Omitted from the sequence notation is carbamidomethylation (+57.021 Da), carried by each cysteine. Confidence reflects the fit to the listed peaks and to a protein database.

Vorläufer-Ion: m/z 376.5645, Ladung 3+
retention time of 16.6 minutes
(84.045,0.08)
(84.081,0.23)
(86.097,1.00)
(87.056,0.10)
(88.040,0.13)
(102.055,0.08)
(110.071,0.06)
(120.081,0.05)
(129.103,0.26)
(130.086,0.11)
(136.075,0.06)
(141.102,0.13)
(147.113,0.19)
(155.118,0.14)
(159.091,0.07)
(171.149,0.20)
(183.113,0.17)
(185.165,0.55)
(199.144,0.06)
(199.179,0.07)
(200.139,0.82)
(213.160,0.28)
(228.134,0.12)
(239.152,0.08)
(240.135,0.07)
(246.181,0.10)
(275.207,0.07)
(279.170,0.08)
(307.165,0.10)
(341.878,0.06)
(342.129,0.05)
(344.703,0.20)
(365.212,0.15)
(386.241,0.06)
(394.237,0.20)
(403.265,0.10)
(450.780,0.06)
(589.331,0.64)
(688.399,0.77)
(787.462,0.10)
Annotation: 86.097: Imm-L/I | 688.399: y6 | 589.331: y5 | 129.103: y1-H2O | 84.081: Imm-K-NH3 | 344.703: y6++ | 147.113: y1 | 88.040: Imm-D | 130.086: y1-NH3 | 246.181: y2 | 102.055: Imm-E | 84.045: Imm-E-H2O | 199.179: a2
Interpretation: LIGRVVEDVK
How sure: fairly high, 90%
PTMs: none
Monoisotopic mass: 1126.6710 Da
Precursor mass error: +0.6 ppm
Intensity explained: 49%
Backbone bonds with an ion: 4 of 9
Protein: Uncharacterized protein (SMACR_01851, A0A8S9A4U8)
Residues: 23-32
Organism: Sordaria macrospora

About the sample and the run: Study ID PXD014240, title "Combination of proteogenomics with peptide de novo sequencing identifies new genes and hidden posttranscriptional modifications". Sample species: Sordaria macrospora. Sample details: strain: R19027 (wild type); genotype: wild type; genome: PRJNA391581; material: mycelium; time: 7 days; medium: BMM liquid medium; method: trypsin digestion, pH 8. Digestion protease: trypsin.